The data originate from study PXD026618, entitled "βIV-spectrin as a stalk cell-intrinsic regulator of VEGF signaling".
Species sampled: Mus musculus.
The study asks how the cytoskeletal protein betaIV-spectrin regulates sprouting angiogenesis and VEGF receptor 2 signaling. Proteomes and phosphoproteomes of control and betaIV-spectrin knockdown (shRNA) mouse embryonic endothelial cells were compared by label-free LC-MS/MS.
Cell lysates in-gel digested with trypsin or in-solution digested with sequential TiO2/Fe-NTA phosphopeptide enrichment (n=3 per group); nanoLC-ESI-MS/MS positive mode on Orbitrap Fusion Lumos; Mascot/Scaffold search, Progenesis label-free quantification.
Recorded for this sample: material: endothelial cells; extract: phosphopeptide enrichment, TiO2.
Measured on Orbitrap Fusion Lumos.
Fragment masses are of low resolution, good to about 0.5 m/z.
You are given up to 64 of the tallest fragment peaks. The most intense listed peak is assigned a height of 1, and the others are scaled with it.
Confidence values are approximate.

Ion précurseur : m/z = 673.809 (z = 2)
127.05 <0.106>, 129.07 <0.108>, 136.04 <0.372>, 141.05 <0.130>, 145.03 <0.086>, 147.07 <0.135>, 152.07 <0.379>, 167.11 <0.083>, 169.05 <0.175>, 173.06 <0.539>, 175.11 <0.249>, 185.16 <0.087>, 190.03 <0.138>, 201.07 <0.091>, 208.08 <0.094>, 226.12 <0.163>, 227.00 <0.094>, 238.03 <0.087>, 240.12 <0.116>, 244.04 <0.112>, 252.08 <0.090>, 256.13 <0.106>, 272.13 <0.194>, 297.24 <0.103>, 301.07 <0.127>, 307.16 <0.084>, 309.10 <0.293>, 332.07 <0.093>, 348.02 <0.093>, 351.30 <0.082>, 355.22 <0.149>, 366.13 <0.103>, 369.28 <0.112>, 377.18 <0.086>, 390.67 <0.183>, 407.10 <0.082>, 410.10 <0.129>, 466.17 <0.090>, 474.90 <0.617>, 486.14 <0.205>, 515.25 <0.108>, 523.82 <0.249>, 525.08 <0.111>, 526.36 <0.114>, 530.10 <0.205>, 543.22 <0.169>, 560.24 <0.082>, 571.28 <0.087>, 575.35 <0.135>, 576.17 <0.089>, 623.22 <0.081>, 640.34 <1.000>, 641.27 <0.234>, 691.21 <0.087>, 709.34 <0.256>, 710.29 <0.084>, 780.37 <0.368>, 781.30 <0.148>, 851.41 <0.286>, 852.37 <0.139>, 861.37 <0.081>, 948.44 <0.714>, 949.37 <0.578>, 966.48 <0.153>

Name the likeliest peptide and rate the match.
1. GDQPAAS(ph)PGPTLR	99%

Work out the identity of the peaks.
175.11 = y(1), 486.14 = y(4), 543.22 = y(5), 640.34 = y(6), 949.37 = y(9), 523.82 = y(10)^2+, 173.06 = b(2), 301.07 = b(3), 709.34 = y(7)-H3PO4, 780.37 = y(8)-H3PO4, 851.41 = y(9)-H3PO4, 948.44 = y(10)-H3PO4, 474.90 = y(10)-H3PO4^2+, 145.03 = a(2), 861.37 = y(8)-NH3 or b(9), 641.27 = y(6) isotope, 710.29 = y(7)-H3PO4 isotope, 781.30 = y(8)-H3PO4 isotope, 852.37 = y(9)-H3PO4 isotope

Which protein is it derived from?
SH3 and multiple ankyrin repeat domains protein 3 (Shank3, Q4ACU6), residues 381 to 393.

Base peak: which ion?
mz=640.34; ion=y(6); description=the last 6 residues (PGPTLR), charge 1+